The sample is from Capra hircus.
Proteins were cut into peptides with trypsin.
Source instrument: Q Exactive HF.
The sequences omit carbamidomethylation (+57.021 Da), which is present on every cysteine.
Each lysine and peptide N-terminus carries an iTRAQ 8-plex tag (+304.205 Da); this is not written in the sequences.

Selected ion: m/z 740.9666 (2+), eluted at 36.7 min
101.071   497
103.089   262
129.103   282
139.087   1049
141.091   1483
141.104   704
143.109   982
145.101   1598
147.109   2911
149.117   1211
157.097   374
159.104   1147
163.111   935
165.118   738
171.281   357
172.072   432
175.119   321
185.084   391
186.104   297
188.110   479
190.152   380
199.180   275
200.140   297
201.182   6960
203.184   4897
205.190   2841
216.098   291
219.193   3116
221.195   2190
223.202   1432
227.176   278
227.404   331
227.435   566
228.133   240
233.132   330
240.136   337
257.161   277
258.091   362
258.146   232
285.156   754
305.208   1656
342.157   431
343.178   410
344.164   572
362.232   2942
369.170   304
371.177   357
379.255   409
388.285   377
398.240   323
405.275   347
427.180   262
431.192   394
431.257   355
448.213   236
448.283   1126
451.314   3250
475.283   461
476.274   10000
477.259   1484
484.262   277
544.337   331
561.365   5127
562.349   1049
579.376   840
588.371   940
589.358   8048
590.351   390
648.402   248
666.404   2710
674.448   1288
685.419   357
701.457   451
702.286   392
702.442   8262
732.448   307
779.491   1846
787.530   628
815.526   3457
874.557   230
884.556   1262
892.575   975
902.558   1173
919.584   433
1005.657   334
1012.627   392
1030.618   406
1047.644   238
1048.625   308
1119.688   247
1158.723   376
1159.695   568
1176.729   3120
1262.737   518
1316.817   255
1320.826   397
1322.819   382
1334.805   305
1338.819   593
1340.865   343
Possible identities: {"GNILLSQK": "high"}
Modifications: only the fixed ones
Molecular formula: C52[13C]14H117N17[15N]2O18
Backbone bonds with an ion: 7 of 7
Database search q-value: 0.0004
Neutral mass: 1479.919 Da
Order taken from the database: none
Annotation: 101.071 is Imm-Q | 199.180 is IL-CO internal | 200.140 is NI-CO internal | 216.098 is SQ internal | 227.176 is IL internal | 228.133 is NI internal | 362.232 is b1 | 448.283 is a2 | 451.314 is y1 | 476.274 is b2 | 561.365 is a3 | 562.349 is y2-NH3 | 579.376 is y2 | 589.358 is b3 | 648.402 is y3-H2O | 666.404 is y3 | 674.448 is a4 | 685.419 is b4-NH3 | 702.442 is b4 | 732.448 is precursor-NH3++ | 779.491 is y4 | 787.530 is a5 | 815.526 is b5 | 874.557 is y5-H2O | 884.556 is b6-H2O | 892.575 is y5 | 902.558 is b6 | 1005.657 is y6 | 1030.618 is b7 | 1119.688 is y7